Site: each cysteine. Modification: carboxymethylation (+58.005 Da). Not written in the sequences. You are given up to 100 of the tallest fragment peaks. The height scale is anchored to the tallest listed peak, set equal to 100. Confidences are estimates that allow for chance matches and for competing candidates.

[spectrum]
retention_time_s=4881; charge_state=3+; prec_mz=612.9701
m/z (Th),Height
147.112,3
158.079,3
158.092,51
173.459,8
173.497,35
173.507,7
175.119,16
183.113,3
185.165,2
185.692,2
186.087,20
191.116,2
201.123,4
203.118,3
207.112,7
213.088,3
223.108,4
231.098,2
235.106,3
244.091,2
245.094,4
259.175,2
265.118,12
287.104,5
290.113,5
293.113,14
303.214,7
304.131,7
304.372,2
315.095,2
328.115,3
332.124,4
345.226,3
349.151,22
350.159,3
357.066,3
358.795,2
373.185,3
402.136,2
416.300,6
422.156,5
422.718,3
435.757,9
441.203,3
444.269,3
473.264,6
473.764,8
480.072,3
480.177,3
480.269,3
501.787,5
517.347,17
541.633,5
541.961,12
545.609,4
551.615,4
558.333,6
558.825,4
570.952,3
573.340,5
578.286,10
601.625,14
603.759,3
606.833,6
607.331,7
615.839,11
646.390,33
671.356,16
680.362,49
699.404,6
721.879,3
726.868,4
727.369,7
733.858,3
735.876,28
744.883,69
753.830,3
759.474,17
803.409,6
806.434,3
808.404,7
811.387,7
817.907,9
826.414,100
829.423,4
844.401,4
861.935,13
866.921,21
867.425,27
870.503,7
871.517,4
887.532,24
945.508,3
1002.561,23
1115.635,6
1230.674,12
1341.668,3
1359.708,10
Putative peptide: NAYEES(+27.99)LDQLETLKR, 90%
Formula: C78H125N21O30; Error: -0.9 ppm; Matched intensity: 67%; Bonds covered: 14 of 14; Observed mass: 1835.888 Da; Residues whose order the peaks leave open: none
Interpreted peaks: 158.092 = a2, 175.119 = y1, 186.087 = b2, 207.112 = int. AY-CO, 213.088 = int. ET-H2O, 231.098 = int. ET, 235.106 = int. AY, 244.091 = int. DQ, 259.175 = y4^2+, 265.118 = int. YE-CO, 293.113 = int. YE, 303.214 = y2, 332.124 = b3-NH3, 349.151 = b3, 416.300 = y3, 422.156 = int. YEE, 435.757 = y7-NH3^2+, 444.269 = y7^2+, 501.787 = y8^2+, 517.347 = y4, 558.333 = y9^2+, 606.833 = y10-H2O^2+, 607.331 = y10-NH3^2+, 615.839 = y10^2+, 646.390 = y5, 671.356 = y11-H2O^2+, 680.362 = y11^2+, 735.876 = y12-H2O^2+, 744.883 = y12^2+, 759.474 = y6, 817.907 = y13-NH3^2+, 826.414 = y13^2+, 861.935 = y14^2+, 870.503 = y7-NH3, 887.532 = y7, 1002.561 = y8, 1115.635 = y9, 1230.674 = y10, 1359.708 = y11

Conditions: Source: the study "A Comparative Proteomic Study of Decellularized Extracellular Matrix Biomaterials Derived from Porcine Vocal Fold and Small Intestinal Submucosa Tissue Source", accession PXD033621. Material from Sus scrofa was analysed. Sample conditions: material: vocal fold; treatment: decellularized. Proteolysis: trypsin. The instrument in this experiment was Orbitrap Fusion.